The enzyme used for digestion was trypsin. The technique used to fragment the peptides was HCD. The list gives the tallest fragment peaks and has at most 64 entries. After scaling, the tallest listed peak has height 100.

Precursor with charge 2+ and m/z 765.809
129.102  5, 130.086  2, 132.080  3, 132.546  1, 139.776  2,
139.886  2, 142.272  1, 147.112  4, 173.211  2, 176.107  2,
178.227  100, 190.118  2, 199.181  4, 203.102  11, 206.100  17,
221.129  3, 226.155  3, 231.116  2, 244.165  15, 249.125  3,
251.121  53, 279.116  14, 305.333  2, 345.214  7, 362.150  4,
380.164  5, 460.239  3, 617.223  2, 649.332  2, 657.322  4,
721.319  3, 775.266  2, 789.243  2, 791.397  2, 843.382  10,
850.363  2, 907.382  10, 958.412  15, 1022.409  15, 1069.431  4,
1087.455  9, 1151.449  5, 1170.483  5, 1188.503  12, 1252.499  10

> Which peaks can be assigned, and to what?
y1 (147.112) | y2 (244.165) | y3 (345.214) | y4 (460.239) | y6 (721.319) | y7 (850.363) | y8 (907.382) | y9 (1022.409) | y10 (1151.449) | y11 (1252.499) | b2 (279.116) | b3 (380.164) | y1-H2O (129.102) | y1-NH3 (130.086) | y2-H2O (226.155) | y6-CH4SO (657.322) | y8-CH4SO (843.382) | y9-CH4SO (958.412) | y10-CH4SO (1087.455) | y11-CH4SO (1188.503) | b3-H2O (362.150) | a2 (251.121)

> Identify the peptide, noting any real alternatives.
MFTEDGENM(+15.99)DTPK
How sure: 0.99

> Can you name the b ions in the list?
b2 and b3.